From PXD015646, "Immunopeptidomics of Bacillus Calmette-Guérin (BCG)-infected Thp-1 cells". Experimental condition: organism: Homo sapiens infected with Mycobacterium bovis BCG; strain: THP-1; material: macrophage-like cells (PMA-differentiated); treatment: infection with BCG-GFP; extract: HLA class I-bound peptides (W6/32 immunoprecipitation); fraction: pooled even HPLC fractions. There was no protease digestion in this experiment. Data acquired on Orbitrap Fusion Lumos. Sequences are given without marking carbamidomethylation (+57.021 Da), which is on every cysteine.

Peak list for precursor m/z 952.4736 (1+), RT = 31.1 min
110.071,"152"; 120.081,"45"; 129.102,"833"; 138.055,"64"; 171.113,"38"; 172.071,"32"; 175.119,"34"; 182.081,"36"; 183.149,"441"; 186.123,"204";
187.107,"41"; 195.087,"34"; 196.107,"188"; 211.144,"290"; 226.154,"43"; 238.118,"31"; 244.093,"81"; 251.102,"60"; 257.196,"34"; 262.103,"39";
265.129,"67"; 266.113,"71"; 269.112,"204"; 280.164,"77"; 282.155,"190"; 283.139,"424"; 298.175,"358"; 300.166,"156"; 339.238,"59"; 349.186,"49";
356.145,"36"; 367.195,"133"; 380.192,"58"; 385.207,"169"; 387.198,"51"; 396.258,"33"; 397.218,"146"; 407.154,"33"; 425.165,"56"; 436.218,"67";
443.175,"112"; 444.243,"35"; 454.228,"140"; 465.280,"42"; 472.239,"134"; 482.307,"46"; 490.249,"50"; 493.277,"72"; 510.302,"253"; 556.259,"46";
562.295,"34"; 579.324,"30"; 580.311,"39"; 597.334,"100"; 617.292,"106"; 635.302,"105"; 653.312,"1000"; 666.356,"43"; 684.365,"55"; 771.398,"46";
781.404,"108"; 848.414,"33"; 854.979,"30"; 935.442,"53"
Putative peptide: NGKPISSSY (prob. 99%)
Calculated monoisotopic mass: 951.4662 Da; Mass error: +0.2 ppm; Backbone bonds with an ion: 7 of 8; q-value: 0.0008; Order not fixed by the main ion series: N1-G2
Interpreted peaks: 653.312 [y6]; 298.175 [int. PIS]; 510.302 [b5]; 269.112 [y2]; 385.207 [int. PISS]; 300.166 [b3]; 397.218 [b4]; 472.239 [int. PISSS]; 443.175 [y4]; 781.404 [y7]; 635.302 [y6-H2O]; 597.334 [b6]; 244.093 [int. SSS-H2O]; 280.164 [int. PIS-H2O]; 493.277 [b5-NH3]; 251.102 [y2-H2O]; 339.238 [int. KPI]; 380.192 [b4-NH3]; 425.165 [y4-H2O]; 684.365 [b7]; 935.442 [p-NH3]; 482.307 [a5]; 771.398 [b8]; 556.259 [y5]; 666.356 [b7-H2O]; 580.311 [b6-NH3]; 262.103 [int. SSS]; 182.081 [y1]; 356.145 [y3]; 396.258 [int. GKPI]; 172.071 [b2]; 579.324 [b6-H2O]